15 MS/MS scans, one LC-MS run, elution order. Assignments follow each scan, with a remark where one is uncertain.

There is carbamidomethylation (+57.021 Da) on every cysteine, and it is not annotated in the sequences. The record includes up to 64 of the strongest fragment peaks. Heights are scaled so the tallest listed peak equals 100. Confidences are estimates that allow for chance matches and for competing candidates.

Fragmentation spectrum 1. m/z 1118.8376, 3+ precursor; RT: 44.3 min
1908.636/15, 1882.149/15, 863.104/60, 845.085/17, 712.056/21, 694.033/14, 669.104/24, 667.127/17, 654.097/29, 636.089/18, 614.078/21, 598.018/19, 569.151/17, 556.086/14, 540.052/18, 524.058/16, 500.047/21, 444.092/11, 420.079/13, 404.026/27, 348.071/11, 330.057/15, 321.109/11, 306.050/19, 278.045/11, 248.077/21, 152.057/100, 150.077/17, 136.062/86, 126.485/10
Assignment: none found
Neutral mass: 3353.491 Da

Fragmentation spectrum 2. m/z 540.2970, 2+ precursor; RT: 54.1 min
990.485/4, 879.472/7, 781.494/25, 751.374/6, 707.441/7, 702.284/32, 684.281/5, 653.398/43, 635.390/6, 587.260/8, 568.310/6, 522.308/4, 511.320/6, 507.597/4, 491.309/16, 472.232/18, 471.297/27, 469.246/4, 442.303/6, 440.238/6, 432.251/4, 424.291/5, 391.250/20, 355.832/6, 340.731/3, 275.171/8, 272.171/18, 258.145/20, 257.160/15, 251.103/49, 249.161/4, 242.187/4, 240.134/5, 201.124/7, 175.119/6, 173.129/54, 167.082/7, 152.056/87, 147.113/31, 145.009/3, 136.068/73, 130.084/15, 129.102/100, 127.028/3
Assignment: SLKLS[+79.9663]PVQK (prob. 0.95)
Neutral mass: 1078.579 Da
Fragment annotation:
- 147.113: y1
- 275.171: y2
- 471.297: y4
- 751.374: y6
- 879.472: y7
- 440.238: y7^2
- 201.124: b2
- 442.303: b4
- 129.102: y1-H2O
- 130.084: y1-NH3
- 257.160: y2-H2O
- 258.145: y2-NH3
- 653.398: y6-H3PO4
- 781.494: y7-H3PO4
- 391.250: y7-H3PO4^2
- 424.291: b4-H2O
- 511.320: b5-H3PO4
- 707.441: b7-H3PO4
- 173.129: a2
- 491.309: precursor-H3PO4^2

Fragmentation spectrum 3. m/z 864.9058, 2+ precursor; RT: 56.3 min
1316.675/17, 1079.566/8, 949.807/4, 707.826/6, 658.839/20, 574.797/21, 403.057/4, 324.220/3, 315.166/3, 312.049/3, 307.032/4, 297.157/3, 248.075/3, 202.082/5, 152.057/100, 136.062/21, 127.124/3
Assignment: NSLPAS[+79.9663]PAHQLSSSPR (prob. 0.80); NSLPASPAHQLSSS[+79.9663]PR (prob. 0.05)
The fragments leave the site open.
Neutral mass: 1727.797 Da
Fragment annotation, taking the likeliest candidate:
- 1079.566: y10
- 707.826: y13^2
- 202.082: b2
- 315.166: b3
- 574.797: y11-H3PO4^2
- 1316.675: y13-H3PO4
- 658.839: y13-H3PO4^2
- 297.157: b3-H2O

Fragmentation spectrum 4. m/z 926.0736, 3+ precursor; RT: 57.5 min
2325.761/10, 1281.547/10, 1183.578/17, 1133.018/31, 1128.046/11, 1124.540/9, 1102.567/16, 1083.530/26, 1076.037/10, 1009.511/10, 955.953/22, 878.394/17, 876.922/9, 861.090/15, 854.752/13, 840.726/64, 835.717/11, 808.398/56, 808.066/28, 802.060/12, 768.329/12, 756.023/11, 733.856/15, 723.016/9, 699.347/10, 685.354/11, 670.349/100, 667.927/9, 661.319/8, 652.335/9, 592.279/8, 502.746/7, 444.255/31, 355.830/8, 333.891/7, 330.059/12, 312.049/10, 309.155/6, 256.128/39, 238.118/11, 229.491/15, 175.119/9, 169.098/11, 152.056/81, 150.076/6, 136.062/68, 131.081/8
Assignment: SAPASPNHAGVLSAHS[+79.9663]SGAQTPESLS[+79.9663]R (prob. 0.30); SAPASPNHAGVLSAHS[+79.9663]SGAQTPES[+79.9663]LSR (prob. 0.30); SAPASPNHAGVLSAHSSGAQT[+79.9663]PESLS[+79.9663]R (prob. 0.15); SAPASPNHAGVLSAHSSGAQT[+79.9663]PES[+79.9663]LSR (prob. 0.15)
The fragments leave the site open.
Neutral mass: 2775.199 Da
Fragment annotation, taking the likeliest candidate:
- 175.119: y1
- 768.329: y6
- 256.128: b3
- 1102.567: b12
- 699.347: b15^2
- 444.255: y4-H3PO4
- 670.349: y6-H3PO4
- 1281.547: y12-H3PO4
- 1133.018: y22-H3PO4^2
- 238.118: b3-H2O
- 309.155: b4-H2O
- 733.856: b16-H3PO4^2
- 955.953: b21-H3PO4^2
- 131.081: a2

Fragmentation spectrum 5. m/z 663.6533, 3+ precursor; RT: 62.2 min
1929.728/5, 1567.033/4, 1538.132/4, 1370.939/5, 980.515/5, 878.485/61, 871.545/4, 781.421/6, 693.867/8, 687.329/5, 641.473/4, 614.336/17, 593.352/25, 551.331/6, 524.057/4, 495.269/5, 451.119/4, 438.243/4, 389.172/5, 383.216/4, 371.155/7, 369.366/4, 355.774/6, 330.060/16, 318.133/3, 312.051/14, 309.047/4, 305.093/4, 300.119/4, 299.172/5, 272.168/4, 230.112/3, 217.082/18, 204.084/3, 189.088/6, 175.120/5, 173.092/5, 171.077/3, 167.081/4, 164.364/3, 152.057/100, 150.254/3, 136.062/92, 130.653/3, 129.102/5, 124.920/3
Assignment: TDTAVQATGS[+79.9663]VPSTPIAHR (prob. 0.60); TDTAVQAT[+79.9663]GSVPSTPIAHR (prob. 0.35)
The fragments leave the site open.
Neutral mass: 1987.938 Da
Fragment annotation, taking the likeliest candidate:
- 175.120: y1
- 383.216: y3
- 593.352: y5
- 781.421: y7
- 878.485: y8
- 217.082: b2
- 318.133: b3
- 389.172: b4
- 687.329: b7
- 300.119: b3-H2O
- 371.155: b4-H2O
- 189.088: a2
- 230.112: ATG internal
- 299.172: AVQ internal

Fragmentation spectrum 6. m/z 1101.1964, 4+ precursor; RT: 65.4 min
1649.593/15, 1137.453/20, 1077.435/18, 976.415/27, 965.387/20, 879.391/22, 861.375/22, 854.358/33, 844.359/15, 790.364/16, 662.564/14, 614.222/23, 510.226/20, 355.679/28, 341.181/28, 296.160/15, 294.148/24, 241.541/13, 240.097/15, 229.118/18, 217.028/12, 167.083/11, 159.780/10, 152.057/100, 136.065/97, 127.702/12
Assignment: QSGLYDSQNPPTVNNCAQDRES[+79.9663]PDGSYTEEQSQESEM[+15.9949]K (prob. 0.25); QS[+79.9663]GLYDSQNPPTVNNCAQDRESPDGSYTEEQSQESEM[+15.9949]K (prob. 0.05); QSGLYDSQNPPTVNNCAQDRESPDGS[+79.9663]YTEEQSQESEM[+15.9949]K (prob. 0.05); QSGLYDSQNPPT[+79.9663]VNNCAQDRESPDGSYTEEQSQESEM[+15.9949]K (prob. 0.05)
The fragments leave the site open.
Neutral mass: 4400.756 Da
Fragment annotation, taking the likeliest candidate:
- 294.148: y2
- 510.226: y4
- 854.358: y7
- 879.391: b8
- 965.387: y8-NH3
- 861.375: b8-H2O
- 976.415: b9-NH3
- 296.160: PPT internal

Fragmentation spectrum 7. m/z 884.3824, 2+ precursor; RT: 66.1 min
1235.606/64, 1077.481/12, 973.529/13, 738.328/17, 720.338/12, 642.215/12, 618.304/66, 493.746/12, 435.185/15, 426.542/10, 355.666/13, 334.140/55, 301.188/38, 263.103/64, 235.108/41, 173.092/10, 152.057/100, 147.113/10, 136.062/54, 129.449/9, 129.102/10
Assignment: DFATPSLHTSDQS[+79.9663]PGK (prob. 0.45); DFATPS[+79.9663]LHTSDQSPGK (prob. 0.25); DFATPSLHTS[+79.9663]DQSPGK (prob. 0.15); DFATPSLHT[+79.9663]SDQSPGK (prob. 0.05)
The fragments leave the site open.
Neutral mass: 1766.750 Da
Fragment annotation, taking the likeliest candidate:
- 147.113: y1
- 301.188: y3
- 263.103: b2
- 334.140: b3
- 435.185: b4
- 129.102: y1-H2O
- 1235.606: y12-H3PO4
- 618.304: y12-H3PO4^2
- 235.108: a2
- 173.092: AT internal

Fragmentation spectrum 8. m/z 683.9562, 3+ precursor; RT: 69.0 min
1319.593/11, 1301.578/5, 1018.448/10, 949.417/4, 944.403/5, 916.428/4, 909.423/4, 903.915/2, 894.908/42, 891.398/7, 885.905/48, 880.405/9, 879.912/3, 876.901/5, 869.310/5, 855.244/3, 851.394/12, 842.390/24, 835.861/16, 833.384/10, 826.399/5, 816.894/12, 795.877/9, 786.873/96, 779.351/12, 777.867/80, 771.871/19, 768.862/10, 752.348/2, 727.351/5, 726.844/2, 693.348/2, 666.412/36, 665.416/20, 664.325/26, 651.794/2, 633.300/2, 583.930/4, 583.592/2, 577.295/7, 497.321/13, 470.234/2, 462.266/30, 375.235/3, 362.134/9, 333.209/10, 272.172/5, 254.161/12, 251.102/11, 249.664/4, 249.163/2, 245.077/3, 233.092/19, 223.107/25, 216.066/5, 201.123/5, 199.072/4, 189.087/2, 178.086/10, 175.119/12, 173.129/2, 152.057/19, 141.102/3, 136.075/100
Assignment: YSEPRPWSS[+79.9663]TDSDSSLR (prob. 0.60); YSEPRPWS[+79.9663]STDSDSSLR (prob. 0.35)
The fragments leave the site open.
Neutral mass: 2048.847 Da
Fragment annotation, taking the likeliest candidate:
- 175.119: y1
- 375.235: y3
- 462.266: y4
- 577.295: y5
- 664.325: y6
- 779.351: y7
- 880.405: y8
- 835.861: y14^2
- 251.102: b2
- 633.300: b5
- 916.428: b7
- 949.417: y9-H3PO4
- 1319.593: y12-H3PO4
- 786.873: y14-H3PO4^2
- 851.394: y15-H3PO4^2
- 894.908: y16-H3PO4^2
- 233.092: b2-H2O
- 362.134: b3-H2O
- 223.107: a2
- 173.129: SL-CO internal
- 201.123: SL internal
- 254.161: PR internal
- 470.234: SEPR internal
- 136.075: Y immonium

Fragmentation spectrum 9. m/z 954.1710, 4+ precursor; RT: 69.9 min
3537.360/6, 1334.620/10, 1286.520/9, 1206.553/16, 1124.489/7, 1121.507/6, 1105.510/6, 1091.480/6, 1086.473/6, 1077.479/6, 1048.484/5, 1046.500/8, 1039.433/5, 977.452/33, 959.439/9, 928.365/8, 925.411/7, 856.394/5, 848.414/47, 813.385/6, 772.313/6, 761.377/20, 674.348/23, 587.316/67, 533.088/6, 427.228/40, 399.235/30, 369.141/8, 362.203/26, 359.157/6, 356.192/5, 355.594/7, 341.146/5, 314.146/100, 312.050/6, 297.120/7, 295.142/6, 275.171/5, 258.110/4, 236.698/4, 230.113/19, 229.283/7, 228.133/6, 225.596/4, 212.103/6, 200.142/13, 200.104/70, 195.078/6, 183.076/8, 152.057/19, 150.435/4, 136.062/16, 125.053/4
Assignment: AQNLPDSS[+79.9663]PTQNYISMHSSQNVQTQESSSPQSQK (prob. 0.25); AQNLPDSSPTQNYIS[+79.9663]MHSSQNVQTQESSSPQSQK (prob. 0.20); AQNLPDSSPTQNYISMHS[+79.9663]SQNVQTQESSSPQSQK (prob. 0.10); AQNLPDSSPT[+79.9663]QNYISMHSSQNVQTQESSSPQSQK (prob. 0.10)
The fragments leave the site open.
Neutral mass: 3812.655 Da
Fragment annotation, taking the likeliest candidate:
- 275.171: y2
- 362.203: y3
- 587.316: y5
- 674.348: y6
- 761.377: y7
- 848.414: y8
- 977.452: y9
- 1105.510: y10
- 1206.553: y11
- 1334.620: y12
- 200.104: b2
- 314.146: b3
- 427.228: b4
- 959.439: y9-H2O
- 183.076: b2-NH3
- 297.120: b3-NH3
- 399.235: a4
- 212.103: TQ-H2O internal
- 228.133: NL internal
- 230.113: TQ internal
- 258.110: QE internal
- 341.146: TQE-H2O internal
- 356.192: QNL internal
- 359.157: TQE internal

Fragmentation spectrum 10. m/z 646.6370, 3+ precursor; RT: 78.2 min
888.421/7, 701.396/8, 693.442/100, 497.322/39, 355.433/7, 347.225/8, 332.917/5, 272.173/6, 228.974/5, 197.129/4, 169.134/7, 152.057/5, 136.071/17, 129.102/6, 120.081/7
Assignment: S[+79.9663]CSMNQLSSGIPVPKPR (prob. 0.20); SCSMNQLS[+79.9663]SGIPVPKPR (prob. 0.15); SCS[+79.9663]MNQLSSGIPVPKPR (prob. 0.15); SCSMNQLSS[+79.9663]GIPVPKPR (prob. 0.10)
The fragments leave the site open.
Neutral mass: 1936.889 Da
Fragment annotation, taking the likeliest candidate:
- 272.173: y2
- 497.322: y4
- 693.442: y6
- 347.225: y6^2
- 169.134: PV-CO internal
- 197.129: PV internal

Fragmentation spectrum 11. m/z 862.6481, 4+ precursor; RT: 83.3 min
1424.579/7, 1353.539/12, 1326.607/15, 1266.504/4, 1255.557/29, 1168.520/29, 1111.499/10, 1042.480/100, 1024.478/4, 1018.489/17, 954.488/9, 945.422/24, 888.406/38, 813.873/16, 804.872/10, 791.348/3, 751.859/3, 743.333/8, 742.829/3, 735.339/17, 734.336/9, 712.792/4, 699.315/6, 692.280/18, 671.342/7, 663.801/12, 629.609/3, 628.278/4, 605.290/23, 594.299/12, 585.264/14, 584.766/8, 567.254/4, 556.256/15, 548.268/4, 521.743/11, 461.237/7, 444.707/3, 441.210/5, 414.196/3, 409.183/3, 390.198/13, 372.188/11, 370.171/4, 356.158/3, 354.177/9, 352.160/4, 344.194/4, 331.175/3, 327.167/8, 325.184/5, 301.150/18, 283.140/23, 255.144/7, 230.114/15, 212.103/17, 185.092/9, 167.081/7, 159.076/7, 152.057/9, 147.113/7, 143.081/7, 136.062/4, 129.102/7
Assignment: no reliable match
Neutral mass: 3446.563 Da

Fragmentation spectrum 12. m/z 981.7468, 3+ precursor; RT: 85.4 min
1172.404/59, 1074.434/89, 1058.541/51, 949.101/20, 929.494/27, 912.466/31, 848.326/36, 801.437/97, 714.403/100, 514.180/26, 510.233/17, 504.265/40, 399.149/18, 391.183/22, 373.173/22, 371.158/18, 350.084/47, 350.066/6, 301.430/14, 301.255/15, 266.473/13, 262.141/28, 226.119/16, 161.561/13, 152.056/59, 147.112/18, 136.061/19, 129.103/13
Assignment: KGFNGCDS[+79.9663]PEPDGEDSLEQSPLLEDK (prob. 0.90)
Neutral mass: 2942.219 Da
Fragment annotation:
- 147.112: y1
- 262.141: y2
- 391.183: y3
- 714.403: y6
- 801.437: y7
- 929.494: y8
- 1058.541: y9
- 504.265: b5
- 1172.404: b10
- 129.103: y1-H2O
- 373.173: y3-H2O
- 912.466: y8-NH3
- 848.326: b8-H3PO4
- 1074.434: b10-H3PO4
- 949.101: precursor-H3PO4^3
- 399.149: EPDG internal
- 514.180: PDGED internal

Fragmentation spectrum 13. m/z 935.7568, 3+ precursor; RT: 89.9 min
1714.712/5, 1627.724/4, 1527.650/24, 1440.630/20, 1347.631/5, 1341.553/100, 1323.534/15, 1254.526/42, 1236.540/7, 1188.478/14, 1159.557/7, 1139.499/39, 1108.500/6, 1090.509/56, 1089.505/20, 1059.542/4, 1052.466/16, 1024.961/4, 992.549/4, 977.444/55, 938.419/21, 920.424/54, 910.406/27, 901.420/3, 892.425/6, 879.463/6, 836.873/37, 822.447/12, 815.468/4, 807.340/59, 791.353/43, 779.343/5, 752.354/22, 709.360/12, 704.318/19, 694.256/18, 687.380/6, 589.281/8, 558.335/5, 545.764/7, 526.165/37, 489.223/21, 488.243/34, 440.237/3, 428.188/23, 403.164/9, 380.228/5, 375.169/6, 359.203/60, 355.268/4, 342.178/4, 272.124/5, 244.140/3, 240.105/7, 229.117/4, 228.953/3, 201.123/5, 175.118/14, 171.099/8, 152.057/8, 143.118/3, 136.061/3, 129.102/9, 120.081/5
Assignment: RSS[+79.9663]DPALIGLSTSVSDSNFSSEEPSR (prob. 0.80); RS[+79.9663]SDPALIGLSTSVSDSNFSSEEPSR (prob. 0.20)
The fragments leave the site open.
Neutral mass: 2804.249 Da
Fragment annotation, taking the likeliest candidate:
- 175.118: y1
- 359.203: y3
- 488.243: y4
- 704.318: y6
- 791.353: y7
- 938.419: y8
- 1052.466: y9
- 1139.499: y10
- 1254.526: y11
- 1341.553: y12
- 1440.630: y13
- 1527.650: y14
- 244.140: b2
- 526.165: b4
- 694.256: b6
- 807.340: b7
- 920.424: b8
- 977.444: b9
- 489.223: b9^2
- 545.764: b10^2
- 589.281: b11^2
- 342.178: y3-NH3
- 171.099: y3-H2O^2
- 1323.534: y12-H2O
- 428.188: b4-H3PO4
- 709.360: b7-H3PO4
- 822.447: b8-H3PO4
- 879.463: b9-H3PO4
- 440.237: b9-H3PO4^2
- 992.549: b10-H3PO4
- 1159.557: b11-H2O
- 1347.631: b13-H2O
- 779.343: a7
- 892.425: a8
- 201.123: LS internal
- 120.081: F immonium

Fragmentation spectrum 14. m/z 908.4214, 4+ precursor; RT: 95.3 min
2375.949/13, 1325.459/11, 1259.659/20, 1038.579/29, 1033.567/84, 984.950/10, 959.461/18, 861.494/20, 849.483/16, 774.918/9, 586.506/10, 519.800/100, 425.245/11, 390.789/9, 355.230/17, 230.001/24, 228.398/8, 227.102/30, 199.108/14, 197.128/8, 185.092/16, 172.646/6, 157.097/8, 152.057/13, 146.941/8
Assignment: SRIPS[+79.9663]PLQPEMQGTPDDEPSEPEPSPSTLIYR (prob. 0.50); S[+79.9663]RIPSPLQPEMQGTPDDEPSEPEPSPSTLIYR (prob. 0.10)
The fragments leave the site open.
Neutral mass: 3629.656 Da
Fragment annotation, taking the likeliest candidate:
- 849.483: y7
- 425.245: y7^2
- 1033.567: y9
- 1259.659: y11
- 861.494: b8-H3PO4

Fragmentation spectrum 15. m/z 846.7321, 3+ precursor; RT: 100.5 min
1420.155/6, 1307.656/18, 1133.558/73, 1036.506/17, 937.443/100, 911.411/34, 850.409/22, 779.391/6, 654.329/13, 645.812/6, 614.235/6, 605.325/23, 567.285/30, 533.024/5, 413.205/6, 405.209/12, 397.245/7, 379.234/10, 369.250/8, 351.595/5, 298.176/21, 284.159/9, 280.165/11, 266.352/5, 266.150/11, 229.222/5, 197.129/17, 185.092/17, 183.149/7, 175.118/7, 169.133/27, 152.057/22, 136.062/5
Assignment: LPSVPTVDSVS[+79.9663]QDPVSNMSITER (prob. 0.40); LPSVPTVDS[+79.9663]VSQDPVSNMSITER (prob. 0.35); LPSVPT[+79.9663]VDSVSQDPVSNMSITER (prob. 0.15)
The fragments leave the site open.
Neutral mass: 2537.174 Da
Fragment annotation, taking the likeliest candidate:
- 175.118: y1
- 405.209: y3
- 605.325: y5
- 850.409: y7
- 937.443: y8
- 1036.506: y9
- 1133.558: y10
- 567.285: y10^2
- 298.176: b3
- 397.245: b4
- 280.165: b3-H2O
- 379.234: b4-H2O
- 1307.656: b13-H3PO4
- 183.149: a2
- 369.250: a4
- 169.133: VP-CO internal
- 185.092: PS internal
- 197.129: VP internal
- 266.150: PSV-H2O internal
- 284.159: PSV internal
- 413.205: PTVD internal

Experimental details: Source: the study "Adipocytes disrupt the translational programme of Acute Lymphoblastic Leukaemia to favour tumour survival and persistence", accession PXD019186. Source organism: Homo sapiens. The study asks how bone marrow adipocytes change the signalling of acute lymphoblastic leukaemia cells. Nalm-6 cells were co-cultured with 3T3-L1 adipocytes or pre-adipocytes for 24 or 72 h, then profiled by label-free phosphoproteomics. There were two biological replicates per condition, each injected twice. Experimental condition: strain: Nalm-6; material: leukaemia cells isolated from co-culture; health: acute lymphoblastic leukaemia; medium: RPMI 1640 with 10% FBS; extract: phosphopeptides (TiO2 enrichment). For digestion, trypsin was used. The instrument in this experiment was Q Exactive.